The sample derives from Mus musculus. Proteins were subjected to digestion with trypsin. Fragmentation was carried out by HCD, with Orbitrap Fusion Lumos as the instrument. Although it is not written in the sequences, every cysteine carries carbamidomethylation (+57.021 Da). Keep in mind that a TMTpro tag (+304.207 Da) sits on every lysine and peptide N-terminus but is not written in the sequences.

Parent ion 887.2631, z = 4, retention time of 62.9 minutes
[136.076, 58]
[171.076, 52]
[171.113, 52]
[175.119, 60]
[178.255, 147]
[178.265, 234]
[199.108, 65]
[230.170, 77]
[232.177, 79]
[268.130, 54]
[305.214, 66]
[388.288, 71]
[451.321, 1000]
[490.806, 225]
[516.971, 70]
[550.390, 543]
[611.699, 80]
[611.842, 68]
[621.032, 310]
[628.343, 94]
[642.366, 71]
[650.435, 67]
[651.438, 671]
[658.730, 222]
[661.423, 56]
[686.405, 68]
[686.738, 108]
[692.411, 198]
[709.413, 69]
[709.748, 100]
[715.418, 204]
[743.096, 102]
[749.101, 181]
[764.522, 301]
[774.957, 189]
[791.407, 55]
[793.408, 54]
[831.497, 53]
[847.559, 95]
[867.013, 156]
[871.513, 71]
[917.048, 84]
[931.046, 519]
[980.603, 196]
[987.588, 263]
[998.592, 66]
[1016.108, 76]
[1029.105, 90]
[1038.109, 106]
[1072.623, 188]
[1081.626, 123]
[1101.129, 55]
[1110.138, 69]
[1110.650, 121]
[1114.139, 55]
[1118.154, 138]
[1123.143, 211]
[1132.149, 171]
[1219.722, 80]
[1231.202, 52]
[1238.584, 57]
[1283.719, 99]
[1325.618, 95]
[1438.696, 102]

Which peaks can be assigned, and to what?
171.113: internal-TP-CO
199.108: internal-TP
305.214: tag ion
451.321: y1
490.806: b4 2+
516.971: b9 3+
550.390: y2
621.032: b12 3+
642.366: y9 2+
651.438: y3
658.730: b13 3+
661.423: internal-KDI
692.411: b14 3+
764.522: y4
774.957: b9 2+
831.497: b10 2+
847.559: b3-H2O
867.013: b11 2+
931.046: b12 2+
980.603: b4
987.588: b13 2+
998.592: y6
1029.105: b14-H2O 2+
1038.109: b14 2+
1072.623: b15-H2O 2+
1081.626: b15 2+
1123.143: b16-H2O 2+
1132.149: b16 2+
1219.722: y9-CH4SO
1231.202: b18 2+
1283.719: y9

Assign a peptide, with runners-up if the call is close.
AGKDIRPSDIAQITSTPTSSM[+15.9949]LTVK (90%)

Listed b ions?
b4, b9, b10, b11, b12, b13, b14, b15, b16 and b18.